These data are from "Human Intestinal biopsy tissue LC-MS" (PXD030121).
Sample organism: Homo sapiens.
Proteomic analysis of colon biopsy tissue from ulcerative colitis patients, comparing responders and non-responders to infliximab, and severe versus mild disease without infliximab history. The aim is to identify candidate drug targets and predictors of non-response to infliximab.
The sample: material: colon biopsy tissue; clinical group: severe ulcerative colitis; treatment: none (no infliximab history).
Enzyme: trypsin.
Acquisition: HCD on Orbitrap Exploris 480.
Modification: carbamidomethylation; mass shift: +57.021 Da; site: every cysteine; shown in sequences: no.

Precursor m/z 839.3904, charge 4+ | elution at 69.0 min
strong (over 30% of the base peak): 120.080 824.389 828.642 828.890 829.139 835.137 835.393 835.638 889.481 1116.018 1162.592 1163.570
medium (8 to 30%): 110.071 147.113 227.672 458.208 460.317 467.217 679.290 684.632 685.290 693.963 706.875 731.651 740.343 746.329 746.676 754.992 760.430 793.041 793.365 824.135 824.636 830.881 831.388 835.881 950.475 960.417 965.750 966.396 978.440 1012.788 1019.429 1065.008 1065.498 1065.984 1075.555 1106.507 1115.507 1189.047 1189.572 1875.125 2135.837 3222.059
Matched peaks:
- immonium H, 110.071
- immonium F, 120.080
- y1, 147.113
- y4, 460.317
- b17^3, 693.963
- y11^2, 706.875
- b18^3, 731.651
- y6, 760.430
- y19^3, 793.041
- b7, 831.388
- precursor-NH3^4, 835.137
- precursor-NH3^4+i, 835.393
- precursor-NH3^4+2i, 835.638
- y7, 889.481
- b8-H2O, 960.417
- b23^3, 965.750
- b8, 978.440
- y17^2, 1065.008
- y8, 1075.555
- y18-H2O^2, 1106.507
- y18^2, 1115.507
- y18^2+i, 1116.018
- y9, 1162.592
- y19^2, 1189.047
Peptide: GTYHNK[Carbamyl]SFFTDDDKQDHLSWEWNLSIK
Confidence: low, 40%
Alternatives: something else [low, 60%]